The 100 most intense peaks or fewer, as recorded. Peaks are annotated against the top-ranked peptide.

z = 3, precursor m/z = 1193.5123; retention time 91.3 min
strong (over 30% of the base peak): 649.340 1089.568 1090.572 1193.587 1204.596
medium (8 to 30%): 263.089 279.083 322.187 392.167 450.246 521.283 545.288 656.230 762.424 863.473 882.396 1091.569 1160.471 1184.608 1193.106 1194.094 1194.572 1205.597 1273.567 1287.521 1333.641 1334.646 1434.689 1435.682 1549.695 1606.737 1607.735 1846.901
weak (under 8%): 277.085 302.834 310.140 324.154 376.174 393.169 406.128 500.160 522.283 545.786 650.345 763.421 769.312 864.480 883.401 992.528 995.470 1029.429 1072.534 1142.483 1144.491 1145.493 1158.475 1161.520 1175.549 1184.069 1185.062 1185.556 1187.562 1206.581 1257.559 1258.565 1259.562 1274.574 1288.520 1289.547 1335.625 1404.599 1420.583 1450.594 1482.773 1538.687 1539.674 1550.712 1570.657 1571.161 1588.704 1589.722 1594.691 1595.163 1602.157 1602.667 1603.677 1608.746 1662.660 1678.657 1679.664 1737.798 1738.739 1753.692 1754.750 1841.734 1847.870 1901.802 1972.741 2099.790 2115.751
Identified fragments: 322.187 (y2+ +FR); 450.246 (y3+ +Q); 521.283 (y4+ +A); 649.340 (y5+ +Q); 762.424 (y6+ +L); 863.473 (y7+ +T); 992.528 (y8+ +E); 1089.568 (y9+ +P); 545.288 (y9++); 1204.596 (y10+ +D); 1333.641 (y11+ +E); 1434.689 (y12+ +T); 1549.695 (y13+ +D); 1606.737 (y14+ +G); 279.083 (b2+ +MM[Oxidation]); 392.167 (b3+ +L); 1160.471 (b10+); 1273.567 (b11+ +L); 1420.583 (b12+ +M[Oxidation]); 1841.734 (b15+ +EEY); 1072.534 (y9-NH3+); 1187.562 (y10-NH3+); 1588.704 (y14-H2O+); 1144.491 (y19-H2O++); 1257.559 (y21-H2O++); 277.085 (M[Oxidation]E internal); 324.154 (PPE internal); 406.128 (M[Oxidation]EE internal); 656.230 (PPEC[Carbamidomethyl]GD internal); 393.169 (b3+ isotope); 522.283 (y4+ isotope); 545.786 (y9++ isotope); 650.345 (y5+ isotope); 763.421 (y6+ isotope); 864.480 (y7+ isotope); 1090.572 (y9+ isotope); 1091.569 (y9+ 2nd isotope); 1205.597 (y10+ isotope); 1274.574 (b11+ isotope); 1334.646 (y11+ isotope); 1435.682 (y12+ isotope); 1550.712 (y13+ isotope); 1607.735 (y14+ isotope); 1608.746 (y14+ 2nd isotope)
What it could be: {"MM[Oxidation]LPPEC[Carbamidomethyl]GDLLM[Oxidation]EEYMGDTEDPETLQAQFR": "about even", "M[Oxidation]MLPPEC[Carbamidomethyl]GDLLM[Oxidation]EEYMGDTEDPETLQAQFR": "less likely"}
Positional isomers that this scan does not fully resolve.
Precursor neutral mass: 3577.515 Da

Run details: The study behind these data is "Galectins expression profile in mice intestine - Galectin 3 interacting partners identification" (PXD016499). The sample was sourced from Mus musculus. Sample details: strain: C57BL/6; material: jejunum enterocytes. The protein sample was treated with trypsin for digestion. Precursor fragmentation: HCD.